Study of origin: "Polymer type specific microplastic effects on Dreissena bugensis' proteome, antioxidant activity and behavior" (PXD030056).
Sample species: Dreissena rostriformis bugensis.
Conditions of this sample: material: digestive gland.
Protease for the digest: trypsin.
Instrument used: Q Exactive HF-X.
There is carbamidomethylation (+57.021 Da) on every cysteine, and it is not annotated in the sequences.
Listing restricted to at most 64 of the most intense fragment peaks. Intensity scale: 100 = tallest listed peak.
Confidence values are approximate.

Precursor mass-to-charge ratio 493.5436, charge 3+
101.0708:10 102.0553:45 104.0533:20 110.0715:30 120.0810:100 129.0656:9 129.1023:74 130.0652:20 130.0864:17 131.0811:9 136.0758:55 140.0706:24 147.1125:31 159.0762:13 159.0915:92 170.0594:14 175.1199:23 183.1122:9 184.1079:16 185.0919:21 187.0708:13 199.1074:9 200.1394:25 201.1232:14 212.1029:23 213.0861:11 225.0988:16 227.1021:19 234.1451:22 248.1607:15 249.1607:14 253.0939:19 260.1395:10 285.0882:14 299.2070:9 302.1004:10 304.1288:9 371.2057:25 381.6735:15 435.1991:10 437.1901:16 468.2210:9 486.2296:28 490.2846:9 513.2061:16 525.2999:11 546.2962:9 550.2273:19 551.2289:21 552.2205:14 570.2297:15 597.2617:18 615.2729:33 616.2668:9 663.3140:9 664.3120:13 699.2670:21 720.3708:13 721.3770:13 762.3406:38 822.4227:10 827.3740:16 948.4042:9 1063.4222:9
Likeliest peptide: QTWDGEFEDHSK
Match probability: 99%
PTMs: none; Elemental formula: C64H87N17O24; Explained intensity: 59%; Bond coverage: 8 of 11; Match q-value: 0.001; Observed mass: 1477.609 Da; Peptide ends: one end was not made by the enzyme; Residues whose order the peaks leave open: Q1-W3, G5-E6
Peaks accounted for:
120.08: imm(F)
159.09: imm(W)
129.10: y1-H2O
102.06: imm(E)
762.34: y6
615.27: y5
147.11: y1
110.07: imm(H)
486.23: y4
371.21: y3
212.10: b2-H2O
234.15: y2
699.27: b6-H2O
253.09: int(DH)
597.26: y5-H2O
130.09: y1-NH3
225.10: int(HS)
513.21: b4-H2O
437.19: y7-H2O^2
570.23: b5-H2O
381.67: y6^2
187.07: int(GE)
159.08: int(GE-CO)
213.09: b2-NH3
101.07: a1
302.10: int(DGE)
1063.42: y9
468.22: y4-H2O
948.40: y8